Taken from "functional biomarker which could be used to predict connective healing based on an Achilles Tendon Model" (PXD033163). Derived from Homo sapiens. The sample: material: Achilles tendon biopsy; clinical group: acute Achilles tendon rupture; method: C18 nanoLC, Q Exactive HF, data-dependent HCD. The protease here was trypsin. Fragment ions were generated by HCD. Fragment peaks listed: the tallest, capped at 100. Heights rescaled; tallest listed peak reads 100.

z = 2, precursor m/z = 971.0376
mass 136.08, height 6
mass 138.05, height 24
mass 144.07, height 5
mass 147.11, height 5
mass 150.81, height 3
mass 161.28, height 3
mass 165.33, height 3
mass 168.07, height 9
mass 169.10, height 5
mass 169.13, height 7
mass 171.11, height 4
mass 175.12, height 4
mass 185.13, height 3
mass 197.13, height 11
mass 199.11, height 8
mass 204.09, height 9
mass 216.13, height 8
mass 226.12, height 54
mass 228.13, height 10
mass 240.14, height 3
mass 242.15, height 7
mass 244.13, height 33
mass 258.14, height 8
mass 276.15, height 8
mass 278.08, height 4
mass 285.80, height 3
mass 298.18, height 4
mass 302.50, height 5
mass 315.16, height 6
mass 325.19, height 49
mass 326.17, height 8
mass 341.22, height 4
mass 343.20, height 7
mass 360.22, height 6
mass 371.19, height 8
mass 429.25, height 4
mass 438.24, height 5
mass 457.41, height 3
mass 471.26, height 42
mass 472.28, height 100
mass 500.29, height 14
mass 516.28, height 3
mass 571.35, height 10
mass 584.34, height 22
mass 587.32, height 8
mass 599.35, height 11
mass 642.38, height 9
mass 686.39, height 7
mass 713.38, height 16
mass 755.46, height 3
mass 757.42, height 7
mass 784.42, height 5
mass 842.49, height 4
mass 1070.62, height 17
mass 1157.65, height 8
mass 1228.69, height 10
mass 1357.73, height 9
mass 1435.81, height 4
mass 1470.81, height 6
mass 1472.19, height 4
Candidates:
#1 [Carbamidomethyl]-VSVQLEASPAFLAVPVEK, probability 0.75
#2 none of these, probability 0.25
Ions assigned:
147.11 y1
169.10 internal-PA
169.13 internal-VP-CO
171.11 internal-AV
185.13 internal-LA
197.13 internal-VP
216.13 a2
226.12 b2-H2O
228.13 internal-VQ
242.15 internal-QL
244.13 b2
258.14 y2-H2O
276.15 y2
315.16 internal-SVQ
325.19 b3-H2O
326.17 internal-PVE
341.22 internal-VQL
343.20 b3
371.19 internal-QLE
429.25 internal-PAFL
471.26 b4
472.28 y4
500.29 internal-PAFLA
571.35 y5
584.34 b5
599.35 internal-PAFLAV
642.38 y6
713.38 b6
755.46 y7
784.42 b7
1070.62 y10
1157.65 y11
1228.69 y12
1357.73 y13
1470.81 y14